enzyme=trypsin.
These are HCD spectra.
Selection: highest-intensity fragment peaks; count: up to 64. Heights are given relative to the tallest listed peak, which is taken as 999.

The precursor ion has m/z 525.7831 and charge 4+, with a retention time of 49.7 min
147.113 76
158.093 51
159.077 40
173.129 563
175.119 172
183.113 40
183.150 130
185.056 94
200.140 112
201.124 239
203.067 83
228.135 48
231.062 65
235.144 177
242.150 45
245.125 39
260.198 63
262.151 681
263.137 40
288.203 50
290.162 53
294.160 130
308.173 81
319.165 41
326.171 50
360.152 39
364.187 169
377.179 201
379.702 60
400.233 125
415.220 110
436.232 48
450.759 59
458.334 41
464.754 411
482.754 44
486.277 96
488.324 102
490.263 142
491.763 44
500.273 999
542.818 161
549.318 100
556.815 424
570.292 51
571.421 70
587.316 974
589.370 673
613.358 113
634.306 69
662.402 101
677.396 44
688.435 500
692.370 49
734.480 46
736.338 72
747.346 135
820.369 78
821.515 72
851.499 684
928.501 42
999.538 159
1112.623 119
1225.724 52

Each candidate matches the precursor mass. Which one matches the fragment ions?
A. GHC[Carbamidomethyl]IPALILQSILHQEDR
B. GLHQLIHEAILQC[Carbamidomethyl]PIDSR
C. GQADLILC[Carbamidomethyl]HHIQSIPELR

Answer: B, GLHQLIHEAILQC[Carbamidomethyl]PIDSR. The counts of b and y ions that match are 1 for A, 19 for B and 2 for C.

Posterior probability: 99%
Explained peaks: [(158.09, "y(1)-NH3"), (175.12, "y(1)"), (185.06, "int DS-H2O"), (203.07, "int DS"), (242.15, "int QL"), (245.13, "y(2)-NH3"), (262.15, "y(2)"), (290.16, "b(3)-H2O"), (294.16, "y(5)++"), (308.17, "b(3)"), (326.17, "int PID"), (360.15, "y(3)-NH3"), (377.18, "y(3)"), (400.23, "b(7)++"), (436.23, "b(4)"), (464.75, "b(8)++"), (490.26, "y(4)"), (491.76, "b(9)-NH3++"), (500.27, "b(9)++"), (549.32, "b(5)"), (556.82, "b(10)++"), (570.29, "y(5)-NH3"), (587.32, "y(5)"), (613.36, "b(11)++"), (662.40, "b(6)"), (747.35, "y(6)"), (928.50, "b(8)"), (999.54, "b(9)"), (1112.62, "b(10)")]
Likely co-fragmented peptide: SLYVTSLIR (2+), giving b(2) 201.12, y(2) 288.20, b(3) 364.19, y(4) 488.32, y(5) 589.37, y(6) 688.44, y(7) 851.50